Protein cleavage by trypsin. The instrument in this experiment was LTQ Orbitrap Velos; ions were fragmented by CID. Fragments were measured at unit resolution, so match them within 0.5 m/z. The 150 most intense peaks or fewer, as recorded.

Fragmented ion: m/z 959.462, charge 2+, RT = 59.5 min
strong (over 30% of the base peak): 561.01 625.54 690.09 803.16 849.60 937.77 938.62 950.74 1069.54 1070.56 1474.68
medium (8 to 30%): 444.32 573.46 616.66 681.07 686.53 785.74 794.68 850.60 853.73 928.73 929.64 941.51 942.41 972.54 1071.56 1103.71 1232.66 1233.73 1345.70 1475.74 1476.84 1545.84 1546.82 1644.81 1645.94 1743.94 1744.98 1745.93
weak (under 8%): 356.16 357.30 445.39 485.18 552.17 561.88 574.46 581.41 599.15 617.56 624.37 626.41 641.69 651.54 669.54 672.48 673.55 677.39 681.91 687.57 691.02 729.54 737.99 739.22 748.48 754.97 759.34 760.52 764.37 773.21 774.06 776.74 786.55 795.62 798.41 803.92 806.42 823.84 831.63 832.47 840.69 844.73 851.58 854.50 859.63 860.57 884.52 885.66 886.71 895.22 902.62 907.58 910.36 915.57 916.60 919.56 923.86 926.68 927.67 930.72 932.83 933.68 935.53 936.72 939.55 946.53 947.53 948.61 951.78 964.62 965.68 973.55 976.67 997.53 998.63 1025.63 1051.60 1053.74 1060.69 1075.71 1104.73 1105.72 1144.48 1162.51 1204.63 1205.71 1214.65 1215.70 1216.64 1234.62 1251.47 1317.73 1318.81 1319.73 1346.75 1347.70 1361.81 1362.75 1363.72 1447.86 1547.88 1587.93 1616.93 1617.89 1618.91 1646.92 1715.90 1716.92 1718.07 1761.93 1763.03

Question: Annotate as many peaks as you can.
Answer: y4 444.32 | y5 573.46 | y6 686.53 | y7 849.60 | y8 964.62 | y9++ 561.01 | y10++ 625.54 | y11++ 690.09 | y13++ 803.16 | y14++ 853.73 | b7 798.41 | b9 1069.54 | b10 1232.66 | b11 1345.70 | b12 1474.68 | b13 1545.84 | b14 1644.81 | b15 1743.94 | y7-H2O 831.63 | y8-H2O 946.53 | y9-NH3 1103.71 | y11-NH3 1361.81 | y11-H2O++ 681.07 | y13-NH3 1587.93 | b9-H2O 1051.60 | b10-H2O 1214.65 | a10 1204.63 | a11 1317.73 | a15 1715.90 | y10-H2O++ or b10++ 616.66 | parent-H2O++ 950.74 | y4 13C 445.39 | y5 13C 574.46 | y6 13C 687.57 | y7 13C 850.60 | y8 13C 965.68 | b9 13C 1070.56 | y9-NH3 13C 1104.73 | b10 13C 1233.73 | b11 13C 1346.75 | y11-NH3 13C 1362.75 | b12 13C 1475.74 | b14 13C 1645.94 | b15 13C 1744.98

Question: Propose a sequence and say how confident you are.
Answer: [-17.0265]-QTTPEEERDYLEAVVR [99%]

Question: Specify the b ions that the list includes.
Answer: b7, b9, b10, b11, b12, b13, b14 and b15.